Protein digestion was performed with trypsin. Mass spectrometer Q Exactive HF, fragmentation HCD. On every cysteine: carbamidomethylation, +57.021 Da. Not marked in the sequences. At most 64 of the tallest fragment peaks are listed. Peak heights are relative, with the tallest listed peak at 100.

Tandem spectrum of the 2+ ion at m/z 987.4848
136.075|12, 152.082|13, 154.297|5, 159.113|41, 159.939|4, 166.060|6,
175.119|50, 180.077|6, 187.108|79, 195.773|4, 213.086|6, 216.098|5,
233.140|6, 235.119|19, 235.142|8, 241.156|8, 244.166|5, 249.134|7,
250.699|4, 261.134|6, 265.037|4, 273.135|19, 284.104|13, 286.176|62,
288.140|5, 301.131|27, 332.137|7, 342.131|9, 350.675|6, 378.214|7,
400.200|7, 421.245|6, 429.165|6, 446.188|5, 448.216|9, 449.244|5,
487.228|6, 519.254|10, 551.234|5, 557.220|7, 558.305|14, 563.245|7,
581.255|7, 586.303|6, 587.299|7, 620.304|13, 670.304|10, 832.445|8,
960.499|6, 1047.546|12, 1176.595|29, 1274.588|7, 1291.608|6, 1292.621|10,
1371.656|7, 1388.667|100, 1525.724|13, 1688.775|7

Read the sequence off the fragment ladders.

At charge 2+, a precursor m/z of 987.4848 gives a neutral mass of 1972.955 Da.

y ions: C-terminus first, starting mass water plus a proton (19.018):
y1 175.119: +156.101 = R
y ion 448.216: +273.097 = maybe C(+57.02) + L/I, or S + W; order not shown
y ion 519.254: +71.038 = A
y ion 620.304: +101.050 = T
y ion 832.445: +212.141 = maybe L/I + V; order not shown
y ion 960.499: +128.054 = Q
y ion 1047.546: +87.047 = S
y ion 1176.595: +129.049 = E
y ion 1291.608: +115.013 = D
y ion 1388.667: +97.059 = P
y ion 1525.724: +137.057 = H
y ion 1688.775: +163.051 = Y
MH+ exceeds the last y ion by 285.19, corresponding to a gap of unknown composition

From a start of one proton (1.007), the b ions read from the N-terminal end:
b2 187.108: +186.101 = maybe S + V; order not shown
b3 286.176: +99.068 = V
b4 449.244: +163.068 = Y
b5 586.303: +137.059 = H

Sequence with mass gaps: [186.101 Da]VYHPDESQ[212.141 Da]TA[273.097 Da]R.

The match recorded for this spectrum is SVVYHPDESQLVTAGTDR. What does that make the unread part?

186.101 Da is SV, whose residues add up to 186.100.
212.141 Da is LV, whose residues add up to 212.152.
273.097 Da is GTD, whose residues add up to 273.096.
Whole peptide: calculated 1972.949 Da, measured 1972.955.

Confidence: 99%
Fragment matches:
- immonium Y, 136.075
- a2, 159.113
- y1, 175.119
- b2, 187.108
- PD internal, 213.086
- SQ internal, 216.098
- HP internal, 235.119
- YH-CO internal, 273.135
- b3, 286.176
- YH internal, 301.131
- PDE internal, 342.131
- VYH internal, 400.200
- a4, 421.245
- PDES internal, 429.165
- y4, 448.216
- b4, 449.244
- y5, 519.254
- PDESQ internal, 557.220
- a5, 558.305
- b10-NH3++, 563.245
- b5, 586.303
- y6, 620.304
- PDESQL internal, 670.304
- y8, 832.445
- y9, 960.499
- y10, 1047.546
- y11, 1176.595
- y12-NH3, 1274.588
- y12, 1291.608
- y12 M+1, 1292.621
- y13-NH3, 1371.656
- y13, 1388.667
- y14, 1525.724
- y15, 1688.775